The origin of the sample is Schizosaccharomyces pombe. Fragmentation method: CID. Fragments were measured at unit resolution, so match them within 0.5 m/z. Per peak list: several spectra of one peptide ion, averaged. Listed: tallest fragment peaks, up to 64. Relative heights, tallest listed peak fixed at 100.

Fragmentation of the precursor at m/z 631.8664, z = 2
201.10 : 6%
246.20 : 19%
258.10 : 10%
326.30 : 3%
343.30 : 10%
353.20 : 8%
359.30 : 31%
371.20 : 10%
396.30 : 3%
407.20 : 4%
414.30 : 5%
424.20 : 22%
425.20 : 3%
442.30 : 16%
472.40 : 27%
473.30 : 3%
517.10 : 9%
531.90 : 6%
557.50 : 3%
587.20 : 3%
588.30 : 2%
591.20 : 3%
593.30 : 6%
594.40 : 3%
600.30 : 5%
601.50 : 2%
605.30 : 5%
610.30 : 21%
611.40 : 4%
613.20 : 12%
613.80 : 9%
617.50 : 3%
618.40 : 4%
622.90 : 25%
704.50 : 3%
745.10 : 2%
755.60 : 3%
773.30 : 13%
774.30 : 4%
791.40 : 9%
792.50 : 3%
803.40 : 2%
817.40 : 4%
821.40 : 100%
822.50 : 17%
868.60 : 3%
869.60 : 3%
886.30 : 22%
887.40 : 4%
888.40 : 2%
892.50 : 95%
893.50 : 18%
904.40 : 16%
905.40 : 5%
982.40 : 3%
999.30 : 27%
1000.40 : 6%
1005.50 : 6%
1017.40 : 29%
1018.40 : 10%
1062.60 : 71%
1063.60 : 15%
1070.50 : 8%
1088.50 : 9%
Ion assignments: 201.10 [b2+]; 246.20 [y2+]; 258.10 [b3+]; 343.30 [a4+]; 353.20 [b4-H2O+]; 359.30 [y3+]; 371.20 [b4+]; 414.30 [a5+]; 424.20 [b5-H2O+]; 425.20 [b5-H2O+ 13C]; 442.30 [b5+]; 472.40 [y4+]; 473.30 [y4+ 13C]; 531.90 [y9++]; 600.30 [a6+]; 610.30 [b6-H2O+]; 611.40 [b6-H2O+ 13C]; 618.40 [y5-NH3+]; 622.90 [precursor-H2O++]; 773.30 [b7-H2O+]; 774.30 [b7-H2O+ 13C]; 791.40 [b7+]; 792.50 [b7+ 13C]; 803.40 [y6-H2O+]; 821.40 [y6+]; 822.50 [y6+ 13C]; 892.50 [y7+]; 893.50 [y7+ 13C]; 904.40 [b8+]; 905.40 [b8+ 13C]; 1005.50 [y8+]; 1062.60 [y9+]; 1063.60 [y9+ 13C]; 1070.50 [b10-H2O+]; 1088.50 [b10+]
Sequence: SIGLAWYLLAR
Estimated confidence: very high, 99%
PTMs: none
Formula: C61H95N15O14
Calculated mass: 1261.7183 Da
Backbone bonds with an ion: 8 of 10
From protein: Small ribosomal subunit protein uS2B (rps002, Q9P546)
Taxon: Schizosaccharomyces pombe
Order taken from the database: S1-I2, W6-Y7